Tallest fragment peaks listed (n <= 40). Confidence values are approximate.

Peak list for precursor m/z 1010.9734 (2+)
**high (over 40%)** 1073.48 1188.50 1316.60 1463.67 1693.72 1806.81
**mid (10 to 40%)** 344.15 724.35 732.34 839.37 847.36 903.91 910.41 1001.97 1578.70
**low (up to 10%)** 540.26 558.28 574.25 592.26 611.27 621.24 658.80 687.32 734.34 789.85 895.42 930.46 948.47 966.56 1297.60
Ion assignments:
- 724.35: y5
- 839.37: y6
- 910.41: y7
- 1073.48: y8
- 1188.50: y9
- 1316.60: y10
- 658.80: y10 2+
- 1463.67: y11
- 732.34: y11 2+
- 1578.70: y12
- 789.85: y12 2+
- 1693.72: y13
- 847.36: y13 2+
- 1806.81: y14
- 903.91: y14 2+
- 558.28: b5
- 948.47: b8
- 1297.60: b11
- 540.26: b5-H2O
- 930.46: b8-H2O
- 1001.97: parent-H2O 2+
- 344.15: int. IDD
Rank 1: TIIDDFKDYADLC(+57.02)FER
Assignment confidence: 99%
Theoretical neutral mass: 2019.9248 Da
Matched intensity: 95%
Bonds covered: 10 of 15
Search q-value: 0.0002

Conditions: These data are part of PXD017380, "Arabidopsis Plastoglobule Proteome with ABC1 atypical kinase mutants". Taxon: Arabidopsis thaliana. Protein digestion was performed with trypsin. Analysis was carried out on Q Exactive.